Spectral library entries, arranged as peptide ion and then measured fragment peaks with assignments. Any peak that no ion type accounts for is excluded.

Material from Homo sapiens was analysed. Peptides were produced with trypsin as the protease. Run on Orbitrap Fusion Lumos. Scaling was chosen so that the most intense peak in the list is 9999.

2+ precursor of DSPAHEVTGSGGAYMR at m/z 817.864
136.07:4837 Imm-Y
175.12:4110 y1
258.15:1587 VTG internal
267.11:3125 HE internal
345.17:1625 VTGS internal
480.22:2010 a5
508.22:2302 b5
637.26:3065 b6
716.84:2434 y14^2
717.34:3415 y14^2 isotope
736.32:1751 b7
760.35:2211 y15^2
798.36:4121 y8
808.87:2759 prec-H2O^2
899.40:9287 y9
998.47:9366 y10
1095.49:9999 b12
1127.51:7792 y11
1264.57:3587 y12
Confidence in the match: very high

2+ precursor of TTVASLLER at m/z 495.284
102.05:2064 Imm-E
175.11:2115 a2
175.12:3796 y1
185.09:4356 b2-H2O
203.10:7512 b2
284.16:2093 b3-H2O
304.16:798 y2
417.25:1069 y3
530.33:773 y4
617.36:5795 y5
670.38:738 y6-H2O
688.40:9999 y6
787.47:9285 y7
Confidence in the match: very high

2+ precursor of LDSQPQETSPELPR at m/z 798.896
175.12:1184 y1
201.12:620 a2
229.12:3555 b2
272.17:1339 y2
355.16:913 PQE internal
385.26:717 y3
577.30:2003 y10^2
611.36:1508 y5
698.39:1654 y6
928.48:2126 y8
1056.55:1775 y9
1153.60:9999 y10
Confidence in the match: very high

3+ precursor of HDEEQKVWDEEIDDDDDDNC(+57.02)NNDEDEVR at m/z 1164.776
159.09:3902 Imm-W
175.12:5159 y1
253.09:8282 b2
274.19:5790 y2
364.12:2262 b3-H2O
374.12:2283 DEE internal
403.23:6265 y3
511.18:6857 b4
518.25:2458 y4
629.28:2454 y5-H2O
639.24:8639 b5
647.30:5015 y5
762.33:6143 y6
767.34:7347 b6
848.39:9999 b7-H2O
849.39:2731 b7-NH3
866.40:6287 b7
876.37:7142 y7
990.41:6652 y8
1150.45:5345 y9
1264.50:4357 y10
1265.49:5037 y10 isotope
1494.52:3474 y12
1724.58:2893 y14
1954.68:3966 y16
Confidence in the match: very high

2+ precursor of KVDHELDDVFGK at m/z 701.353
129.10:6143 y1-H2O
130.09:1799 y1-NH3
147.11:3072 y1
186.12:1764 y2-H2O
187.11:878 y2-NH3
204.13:9999 y2
211.14:809 b2-NH3
253.09:1937 DH internal
267.11:664 HE internal
333.19:558 y3-H2O
343.20:1390 b3
351.20:6665 y3
382.14:998 DHE internal
450.27:2701 y4
476.72:2520 b8^2
480.26:891 b4
495.22:733 DHEL internal
530.26:902 y9^2
565.30:1598 y5
587.77:1497 y10^2
609.30:1204 b5
628.30:524 b11^2
637.31:1367 y11^2
680.33:1392 y6
692.34:2017 prec-H2O^2
692.85:2038 prec-NH3^2
722.38:800 b6
793.41:1799 y7
837.41:1295 b7
922.45:2983 y8
934.43:1033 b8-H2O
952.43:4611 b8
1023.51:1504 a9
1033.49:585 b9-H2O
1034.48:788 b9-NH3
1051.50:4238 b9
1059.51:2701 y9
1174.53:1832 y10
1198.57:2796 b10
1255.60:1439 b11
1273.61:1115 y11
Confidence in the match: very high